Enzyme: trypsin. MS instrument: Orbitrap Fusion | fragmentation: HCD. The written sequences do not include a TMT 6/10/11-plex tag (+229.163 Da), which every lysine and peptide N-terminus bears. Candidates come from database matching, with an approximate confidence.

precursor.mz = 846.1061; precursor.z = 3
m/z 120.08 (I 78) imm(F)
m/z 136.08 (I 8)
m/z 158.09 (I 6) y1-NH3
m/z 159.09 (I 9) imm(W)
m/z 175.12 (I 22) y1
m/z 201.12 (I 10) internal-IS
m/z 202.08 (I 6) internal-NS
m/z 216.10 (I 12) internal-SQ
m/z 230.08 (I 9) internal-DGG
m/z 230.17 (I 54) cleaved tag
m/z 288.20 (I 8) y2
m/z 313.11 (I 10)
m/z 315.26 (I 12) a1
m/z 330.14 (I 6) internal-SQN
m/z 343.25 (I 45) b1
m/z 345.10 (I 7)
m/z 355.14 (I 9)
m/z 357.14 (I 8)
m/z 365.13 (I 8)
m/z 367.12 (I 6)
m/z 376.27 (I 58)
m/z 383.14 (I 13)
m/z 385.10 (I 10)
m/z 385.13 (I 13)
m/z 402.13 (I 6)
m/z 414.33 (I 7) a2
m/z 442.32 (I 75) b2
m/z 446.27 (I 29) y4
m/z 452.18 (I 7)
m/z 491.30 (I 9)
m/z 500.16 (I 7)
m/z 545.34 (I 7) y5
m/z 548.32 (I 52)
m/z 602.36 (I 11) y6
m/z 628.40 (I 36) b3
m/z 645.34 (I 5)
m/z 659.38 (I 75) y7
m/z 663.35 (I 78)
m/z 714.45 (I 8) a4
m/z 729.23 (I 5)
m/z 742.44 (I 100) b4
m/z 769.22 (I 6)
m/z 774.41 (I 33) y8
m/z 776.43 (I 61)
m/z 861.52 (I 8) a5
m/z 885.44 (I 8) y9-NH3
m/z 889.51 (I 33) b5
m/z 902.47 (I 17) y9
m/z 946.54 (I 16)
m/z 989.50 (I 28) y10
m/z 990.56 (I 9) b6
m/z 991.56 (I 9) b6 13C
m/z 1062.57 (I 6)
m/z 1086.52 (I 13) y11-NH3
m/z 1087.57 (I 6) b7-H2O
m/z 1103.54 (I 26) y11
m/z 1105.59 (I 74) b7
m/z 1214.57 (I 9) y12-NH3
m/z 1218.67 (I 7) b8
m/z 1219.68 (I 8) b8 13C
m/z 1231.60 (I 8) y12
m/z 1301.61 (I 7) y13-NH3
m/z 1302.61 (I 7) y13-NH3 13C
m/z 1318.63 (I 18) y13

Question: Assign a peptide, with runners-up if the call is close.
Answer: LVWNFTDISQNSQDGGVGTLR (firm)